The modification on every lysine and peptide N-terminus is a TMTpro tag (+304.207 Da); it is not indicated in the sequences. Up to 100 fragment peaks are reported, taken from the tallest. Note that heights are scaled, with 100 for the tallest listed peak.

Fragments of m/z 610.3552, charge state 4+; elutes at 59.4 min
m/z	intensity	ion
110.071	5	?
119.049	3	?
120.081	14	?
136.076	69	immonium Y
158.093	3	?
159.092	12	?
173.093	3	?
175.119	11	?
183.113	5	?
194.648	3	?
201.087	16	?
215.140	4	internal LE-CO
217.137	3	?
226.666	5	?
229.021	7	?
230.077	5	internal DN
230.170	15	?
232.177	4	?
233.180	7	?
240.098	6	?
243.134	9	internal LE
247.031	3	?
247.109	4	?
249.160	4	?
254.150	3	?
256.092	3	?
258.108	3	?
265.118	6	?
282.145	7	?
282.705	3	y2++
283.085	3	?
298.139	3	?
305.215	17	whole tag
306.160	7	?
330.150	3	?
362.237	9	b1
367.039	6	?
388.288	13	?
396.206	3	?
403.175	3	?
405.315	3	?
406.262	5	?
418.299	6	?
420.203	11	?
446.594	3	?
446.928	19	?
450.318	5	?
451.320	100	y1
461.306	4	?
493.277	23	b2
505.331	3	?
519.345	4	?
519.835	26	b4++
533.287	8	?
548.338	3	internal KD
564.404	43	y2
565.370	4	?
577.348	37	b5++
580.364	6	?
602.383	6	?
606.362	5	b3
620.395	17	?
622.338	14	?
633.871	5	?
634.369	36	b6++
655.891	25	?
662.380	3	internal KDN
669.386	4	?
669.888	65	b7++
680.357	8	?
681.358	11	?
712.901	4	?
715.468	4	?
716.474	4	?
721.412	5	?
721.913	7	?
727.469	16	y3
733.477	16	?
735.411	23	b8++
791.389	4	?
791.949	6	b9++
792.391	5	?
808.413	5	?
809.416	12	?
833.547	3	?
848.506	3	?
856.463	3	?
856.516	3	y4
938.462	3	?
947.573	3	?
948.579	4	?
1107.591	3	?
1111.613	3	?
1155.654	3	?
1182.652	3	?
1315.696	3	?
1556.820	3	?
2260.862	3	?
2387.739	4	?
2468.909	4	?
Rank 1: GMLKDNAMLEYLK
Reliability: high
Other contenders: none found
Mods: only the fixed ones
Monoisotopic mass: 2437.3895 Da
Precursor error: +0.9 ppm
Backbone bonds with an ion: 12 of 12
Measured neutral mass: 2437.392 Da
Order taken from the database: none

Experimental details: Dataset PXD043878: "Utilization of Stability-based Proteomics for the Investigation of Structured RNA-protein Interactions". The sample was sourced from Homo sapiens. LNCaP nuclear lysates treated with RNA ligands; SPROX, TPP or triple helix pulldown; iFASP digestion, TMT 16-plex labelling, offline C18 cleanup; LC-MS/MS on Orbitrap Exploris 480. The protein sample was treated with trypsin for digestion. The peptide ions were fragmented by HCD; the mass spectrometer was Orbitrap Exploris 480.